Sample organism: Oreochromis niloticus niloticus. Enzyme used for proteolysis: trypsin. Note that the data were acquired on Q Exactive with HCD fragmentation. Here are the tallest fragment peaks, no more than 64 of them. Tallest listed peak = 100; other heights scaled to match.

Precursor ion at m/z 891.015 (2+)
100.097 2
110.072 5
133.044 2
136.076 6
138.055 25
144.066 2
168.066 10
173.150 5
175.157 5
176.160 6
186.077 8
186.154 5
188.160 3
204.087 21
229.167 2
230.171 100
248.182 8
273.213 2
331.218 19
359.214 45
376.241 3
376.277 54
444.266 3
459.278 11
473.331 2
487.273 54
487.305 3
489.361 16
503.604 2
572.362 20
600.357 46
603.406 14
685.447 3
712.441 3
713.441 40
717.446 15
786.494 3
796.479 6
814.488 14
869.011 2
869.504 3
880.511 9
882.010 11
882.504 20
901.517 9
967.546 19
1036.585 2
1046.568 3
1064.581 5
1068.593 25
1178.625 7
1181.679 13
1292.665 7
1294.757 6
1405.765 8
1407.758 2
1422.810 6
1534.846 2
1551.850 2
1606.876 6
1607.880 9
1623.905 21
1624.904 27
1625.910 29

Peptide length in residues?
It contains 11 residues.

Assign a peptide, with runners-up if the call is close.
[+229.1629]-EQLLTSYNNLK[+229.1629] - 99%

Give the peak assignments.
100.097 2 unknown
110.072 5 unknown
133.044 2 unknown
136.076 6 Imm-Y
138.055 25 unknown
144.066 2 unknown
168.066 10 unknown
173.150 5 unknown
175.157 5 unknown
176.160 6 unknown
186.077 8 unknown
186.154 5 unknown
188.160 3 unknown
204.087 21 unknown
229.167 2 unknown
230.171 100 whole tag
248.182 8 unknown
273.213 2 unknown
331.218 19 a1
359.214 45 b1
376.241 3 unknown
376.277 54 y1
444.266 3 unknown
459.278 11 a2
473.331 2 unknown
487.273 54 b2
487.305 3 unknown
489.361 16 y2
503.604 2 unknown
572.362 20 a3
600.357 46 b3
603.406 14 y3
685.447 3 a4
712.441 3 unknown
713.441 40 b4
717.446 15 y4
786.494 3 a5
796.479 6 b5-H2O
814.488 14 b5
869.011 2 unknown
869.504 3 unknown
880.511 9 y5
882.010 11 p-H2O²⁺
882.504 20 p-NH3²⁺
901.517 9 b6
967.546 19 y6
1036.585 2 a7
1046.568 3 b7-H2O
1064.581 5 b7
1068.593 25 y7
1178.625 7 b8
1181.679 13 y8
1292.665 7 b9
1294.757 6 y9
1405.765 8 b10
1407.758 2 unknown
1422.810 6 y10
1534.846 2 unknown
1551.850 2 unknown
1606.876 6 unknown
1607.880 9 unknown
1623.905 21 unknown
1624.904 27 unknown
1625.910 29 unknown

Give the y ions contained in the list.
y1, y2, y3, y4, y5, y6, y7, y8, y9 and y10.

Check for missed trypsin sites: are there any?
No site was missed.